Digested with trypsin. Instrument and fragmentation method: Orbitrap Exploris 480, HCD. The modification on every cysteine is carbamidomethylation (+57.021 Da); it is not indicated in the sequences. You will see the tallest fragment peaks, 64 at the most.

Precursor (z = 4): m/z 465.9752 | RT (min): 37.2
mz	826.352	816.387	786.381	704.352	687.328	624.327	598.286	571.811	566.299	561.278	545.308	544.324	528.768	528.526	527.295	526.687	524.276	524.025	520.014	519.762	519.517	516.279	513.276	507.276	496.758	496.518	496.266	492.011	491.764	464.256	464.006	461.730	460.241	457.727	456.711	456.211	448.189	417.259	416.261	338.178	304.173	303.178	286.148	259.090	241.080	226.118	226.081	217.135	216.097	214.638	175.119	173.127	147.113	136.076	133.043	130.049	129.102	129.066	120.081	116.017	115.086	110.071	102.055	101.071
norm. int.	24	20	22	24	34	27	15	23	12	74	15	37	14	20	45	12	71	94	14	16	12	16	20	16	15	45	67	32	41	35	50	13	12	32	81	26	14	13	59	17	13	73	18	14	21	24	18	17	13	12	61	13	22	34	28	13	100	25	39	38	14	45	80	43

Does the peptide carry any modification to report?
No, none to report.

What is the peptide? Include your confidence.
FREQPQQNECQIQR
Conf.: 0.99

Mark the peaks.
101.07 Imm-Q; 102.06 Imm-E; 120.08 Imm-F; 133.04 Imm-C(cam); 175.12 y1; 286.15 y2-NH3; 303.18 y2; 304.17 b2; 416.26 y3; 457.73 b7++; 527.30 y4-NH3; 544.32 y4; 561.28 b4; 687.33 y5-NH3; 704.35 y5; 786.38 b6

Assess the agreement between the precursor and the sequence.
Calc. m/z 465.9747, error +1.1 ppm.